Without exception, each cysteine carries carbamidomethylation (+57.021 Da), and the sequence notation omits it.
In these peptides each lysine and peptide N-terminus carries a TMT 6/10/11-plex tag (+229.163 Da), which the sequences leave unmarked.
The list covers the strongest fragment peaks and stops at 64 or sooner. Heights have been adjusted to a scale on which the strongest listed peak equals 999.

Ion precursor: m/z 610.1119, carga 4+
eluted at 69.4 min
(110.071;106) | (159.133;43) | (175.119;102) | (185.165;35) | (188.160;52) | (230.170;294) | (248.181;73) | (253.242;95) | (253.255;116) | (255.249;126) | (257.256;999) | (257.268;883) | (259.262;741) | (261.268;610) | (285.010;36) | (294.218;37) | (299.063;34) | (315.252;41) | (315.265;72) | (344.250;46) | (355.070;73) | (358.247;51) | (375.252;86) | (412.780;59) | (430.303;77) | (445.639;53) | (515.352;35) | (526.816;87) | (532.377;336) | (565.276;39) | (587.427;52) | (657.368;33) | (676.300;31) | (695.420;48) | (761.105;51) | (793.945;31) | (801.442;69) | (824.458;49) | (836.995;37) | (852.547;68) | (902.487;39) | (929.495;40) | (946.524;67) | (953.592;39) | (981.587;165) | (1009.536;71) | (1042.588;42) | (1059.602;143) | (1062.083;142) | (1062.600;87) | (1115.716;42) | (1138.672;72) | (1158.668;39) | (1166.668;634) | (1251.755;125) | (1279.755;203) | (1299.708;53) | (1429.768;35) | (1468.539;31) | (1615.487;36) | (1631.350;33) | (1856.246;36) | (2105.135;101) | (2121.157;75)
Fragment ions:
- y1 +R, 175.119
- y2 +K, 532.377
- y6, 946.524
- y7 +L, 1059.602
- y8 +V, 1158.668
- b1 +K, 587.427
- b1^2, 294.218
- b2^2 +Q, 358.247
- b3 +H, 852.547
- b4 +E, 981.587
- b5^2 +A, 526.816
- b6 +N, 1166.668
- b7 +I, 1279.755
- y2-NH3, 515.352
- y5-NH3, 801.442
- y6-NH3, 929.495
- y7-NH3, 1042.588
- a4, 953.592
- a6, 1138.672
- a7, 1251.755
- imm. H, 110.071
- intact tag, 230.170
Sequences that fit:
  KQHEANIVLQNGDKR, probability 0.90
Modified residues: only the fixed ones
Monoisotopic mass: 2436.4170 Da
Precursor error: +0.6 ppm
Share of listed intensity explained: 34%
Residues the ladder does not order: Q10-D13

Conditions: The sample derives from Mytilus galloprovincialis. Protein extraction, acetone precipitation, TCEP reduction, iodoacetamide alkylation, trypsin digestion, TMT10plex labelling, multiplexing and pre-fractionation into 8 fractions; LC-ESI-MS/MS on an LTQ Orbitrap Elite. Digestion protease: trypsin. The instrument in this experiment was LTQ Orbitrap Elite.